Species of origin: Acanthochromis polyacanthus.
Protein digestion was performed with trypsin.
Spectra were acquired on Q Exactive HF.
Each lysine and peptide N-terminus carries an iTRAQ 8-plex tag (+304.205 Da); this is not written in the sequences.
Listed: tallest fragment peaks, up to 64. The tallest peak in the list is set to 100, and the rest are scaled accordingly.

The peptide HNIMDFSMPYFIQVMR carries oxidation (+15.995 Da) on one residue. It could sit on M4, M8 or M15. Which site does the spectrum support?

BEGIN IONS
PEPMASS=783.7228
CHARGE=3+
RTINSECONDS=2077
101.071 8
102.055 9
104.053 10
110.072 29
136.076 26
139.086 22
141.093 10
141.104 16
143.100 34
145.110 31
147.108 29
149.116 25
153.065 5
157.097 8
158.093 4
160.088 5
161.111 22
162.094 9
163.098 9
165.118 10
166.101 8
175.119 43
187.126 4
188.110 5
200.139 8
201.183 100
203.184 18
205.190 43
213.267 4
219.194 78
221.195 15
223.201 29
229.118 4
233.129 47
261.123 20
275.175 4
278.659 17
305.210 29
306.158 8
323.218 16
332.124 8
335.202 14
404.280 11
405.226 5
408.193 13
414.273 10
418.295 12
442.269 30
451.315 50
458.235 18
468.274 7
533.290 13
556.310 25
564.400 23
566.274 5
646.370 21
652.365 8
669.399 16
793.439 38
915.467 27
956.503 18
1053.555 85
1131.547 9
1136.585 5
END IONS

The site is M8, that is, HNIMDFSM[+15.9949]PYFIQVMR. The site that agrees with b5^2+ at 458.235 and b5 at 915.467 is M8 and not M4. Take y5 at 646.370, y6 at 793.439 and y8 at 1053.555: this evidence fits M8 and not M15.

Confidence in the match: secure
Peak assignments:
101.07 Imm-Q
104.05 Imm-M
110.07 Imm-H
136.08 Imm-Y
158.09 y1-NH3
175.12 y1
278.66 b2^2+
306.16 y2
335.20 b3^2+
405.23 y3
408.19 PYF internal
414.27 a1
442.27 b1
458.24 b5^2+
533.29 y4
556.31 b2
566.27 b7-H2O^2+
646.37 y5
652.37 b3-NH3
669.40 b3
793.44 y6
915.47 b5
956.50 y7
1053.56 y8
1131.55 b7-H2O
1136.59 y9-CH4SO